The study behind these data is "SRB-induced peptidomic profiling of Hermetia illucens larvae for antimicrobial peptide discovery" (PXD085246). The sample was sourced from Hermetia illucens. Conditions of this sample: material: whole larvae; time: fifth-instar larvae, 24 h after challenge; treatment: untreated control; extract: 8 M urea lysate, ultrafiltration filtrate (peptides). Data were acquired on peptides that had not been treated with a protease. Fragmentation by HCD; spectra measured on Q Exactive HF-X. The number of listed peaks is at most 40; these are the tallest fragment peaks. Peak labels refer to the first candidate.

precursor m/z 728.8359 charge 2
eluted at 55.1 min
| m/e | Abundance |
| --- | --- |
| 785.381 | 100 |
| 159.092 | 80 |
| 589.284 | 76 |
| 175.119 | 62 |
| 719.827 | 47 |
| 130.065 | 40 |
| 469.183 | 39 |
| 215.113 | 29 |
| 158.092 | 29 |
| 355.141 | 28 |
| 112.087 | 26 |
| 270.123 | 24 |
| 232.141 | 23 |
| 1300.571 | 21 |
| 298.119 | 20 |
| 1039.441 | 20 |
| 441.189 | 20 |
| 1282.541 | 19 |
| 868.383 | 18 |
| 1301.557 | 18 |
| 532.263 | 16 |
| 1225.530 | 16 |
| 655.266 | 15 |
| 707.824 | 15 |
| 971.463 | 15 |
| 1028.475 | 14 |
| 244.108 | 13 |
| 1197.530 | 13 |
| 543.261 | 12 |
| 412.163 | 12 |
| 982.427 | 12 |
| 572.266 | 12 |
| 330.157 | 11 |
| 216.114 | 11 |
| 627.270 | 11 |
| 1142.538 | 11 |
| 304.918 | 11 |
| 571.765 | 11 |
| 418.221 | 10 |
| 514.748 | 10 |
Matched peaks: 112.09: immonium R-NH3, 158.09: y1-NH3, 159.09: immonium W, 175.12: y1, 215.11: y2-NH3, 216.11: internal WG-CO, 232.14: y2, 244.11: internal WG, 270.12: a2, 298.12: b2, 355.14: b3, 412.16: b4, 418.22: y3, 441.19: a5, 469.18: b5, 514.75: y10-NH3++, 532.26: y5, 543.26: y11-NH3++, 571.77: y12-NH3++, 572.27: y12-NH3++ iso1, 589.28: y6, 627.27: a6, 655.27: b6, 719.83: prec-H2O++, 785.38: y8-NH3, 868.38: b8, 971.46: y9-NH3, 982.43: b10, 1028.48: y10-NH3, 1039.44: b11, 1197.53: a12, 1225.53: b12, 1282.54: b13
Sequence: (pyro)-QWGGGWGRGGGWGR 0.99
Modified residues: cyclisation to pyroglutamate on the N-terminus
Chemical formula: C66H85N23O16
Precursor mass error: +1.9 ppm
Cleavages seen: 11 of 13
Neutral mass: 1455.657 Da
Order not fixed by the main ion series: Q1-W2, G7-R8